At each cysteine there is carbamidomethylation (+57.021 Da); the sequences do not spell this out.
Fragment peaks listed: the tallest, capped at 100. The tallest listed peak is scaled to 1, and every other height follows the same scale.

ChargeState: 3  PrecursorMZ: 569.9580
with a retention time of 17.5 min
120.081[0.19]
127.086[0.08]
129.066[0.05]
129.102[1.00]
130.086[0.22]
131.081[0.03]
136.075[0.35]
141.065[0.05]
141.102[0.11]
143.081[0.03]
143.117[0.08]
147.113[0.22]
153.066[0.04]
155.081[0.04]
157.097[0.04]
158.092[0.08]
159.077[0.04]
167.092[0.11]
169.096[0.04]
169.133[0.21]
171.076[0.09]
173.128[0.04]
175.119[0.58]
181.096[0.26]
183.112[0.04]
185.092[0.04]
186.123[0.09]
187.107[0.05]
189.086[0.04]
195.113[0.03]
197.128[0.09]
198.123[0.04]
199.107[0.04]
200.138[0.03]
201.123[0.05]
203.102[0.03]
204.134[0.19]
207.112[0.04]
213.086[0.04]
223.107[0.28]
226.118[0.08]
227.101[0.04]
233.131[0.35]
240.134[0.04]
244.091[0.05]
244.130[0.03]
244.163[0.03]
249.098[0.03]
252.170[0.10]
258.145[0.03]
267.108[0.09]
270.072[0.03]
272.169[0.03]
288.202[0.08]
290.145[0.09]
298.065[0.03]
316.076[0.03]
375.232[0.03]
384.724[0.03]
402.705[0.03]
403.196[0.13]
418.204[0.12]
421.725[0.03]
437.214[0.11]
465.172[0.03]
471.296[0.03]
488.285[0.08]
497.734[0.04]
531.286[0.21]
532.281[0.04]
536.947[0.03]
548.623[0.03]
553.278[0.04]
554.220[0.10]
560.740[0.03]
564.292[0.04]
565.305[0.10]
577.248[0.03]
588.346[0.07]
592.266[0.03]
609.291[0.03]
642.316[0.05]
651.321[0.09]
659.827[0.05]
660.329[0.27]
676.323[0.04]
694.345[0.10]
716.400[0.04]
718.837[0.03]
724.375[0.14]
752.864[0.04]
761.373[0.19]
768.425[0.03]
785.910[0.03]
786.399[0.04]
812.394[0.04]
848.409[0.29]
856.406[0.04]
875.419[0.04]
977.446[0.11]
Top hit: M[+15.9949]IKVDKESTELQDR [near certain, 99%]
Calculated monoisotopic mass: 1706.8509 Da
Matched intensity: 31%
Cleavages seen: 12 of 13
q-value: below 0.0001
Organism: Phaeodactylum tricornutum
Order not shown by the fragments: M1-I2
Explained peaks:
m/z 158.092: y1-NH3
m/z 175.119: y1
m/z 195.113: b3++
m/z 197.128: b2-CH4SO
m/z 233.131: a2
m/z 290.145: y2
m/z 418.204: y3
m/z 421.725: b7-H2O++
m/z 488.285: b4
m/z 531.286: y4
m/z 548.623: p-CH4SO+++
m/z 553.278: y9++
m/z 642.316: y5-H2O
m/z 651.321: y11-H2O++
m/z 660.329: y5
m/z 724.375: y12++
m/z 761.373: y6
m/z 848.409: y7
m/z 977.446: y8

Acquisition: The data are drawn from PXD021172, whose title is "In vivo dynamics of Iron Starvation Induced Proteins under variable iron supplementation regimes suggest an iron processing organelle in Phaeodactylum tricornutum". Biological source: Phaeodactylum tricornutum. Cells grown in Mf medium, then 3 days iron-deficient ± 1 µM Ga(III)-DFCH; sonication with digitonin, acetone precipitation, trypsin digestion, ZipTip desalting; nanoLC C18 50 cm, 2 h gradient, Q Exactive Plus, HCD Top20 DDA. Conditions of this sample: material: cells. Protein digestion was performed with trypsin. Measurements were performed with Q Exactive Plus as the instrument.